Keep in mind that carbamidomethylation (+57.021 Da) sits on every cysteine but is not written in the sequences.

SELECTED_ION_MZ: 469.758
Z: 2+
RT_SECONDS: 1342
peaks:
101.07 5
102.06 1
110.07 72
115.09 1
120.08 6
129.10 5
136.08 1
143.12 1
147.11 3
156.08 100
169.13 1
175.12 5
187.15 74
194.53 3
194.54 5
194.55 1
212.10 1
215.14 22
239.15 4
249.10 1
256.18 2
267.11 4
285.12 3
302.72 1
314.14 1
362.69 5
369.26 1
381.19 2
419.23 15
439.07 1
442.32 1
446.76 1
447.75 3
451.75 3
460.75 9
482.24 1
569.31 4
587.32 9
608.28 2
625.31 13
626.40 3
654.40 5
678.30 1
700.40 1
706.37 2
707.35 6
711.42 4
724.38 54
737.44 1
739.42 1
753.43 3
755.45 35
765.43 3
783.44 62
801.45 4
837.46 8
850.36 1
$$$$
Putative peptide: TLVRPSEH
Estimated confidence: confident
Source protein: Tumor-associated calcium signal transducer 2 (TACSTD2, P09758)
Position in protein: 88-95
Taxon: Homo sapiens
Interpreted peaks: 156.08 y1; 285.12 y2; 625.31 y5; 724.38 y6; 362.69 y6++; 837.46 y7; 419.23 y7++; 215.14 b2; 654.40 b6; 783.44 b7; 267.11 y2-H2O; 608.28 y5-NH3; 706.37 y6-H2O; 707.35 y6-NH3; 765.43 b7-H2O; 187.15 a2; 626.40 a6; 755.45 a7; 460.75 prec-H2O++; 256.18 internal VR; 314.14 internal PSE; 369.26 internal LVR; 102.06 imm. E; 110.07 imm. H

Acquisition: The sample is from Homo sapiens. Conditions of this sample: material: saliva; clinical group: healthy. The data were collected using HCD fragmentation.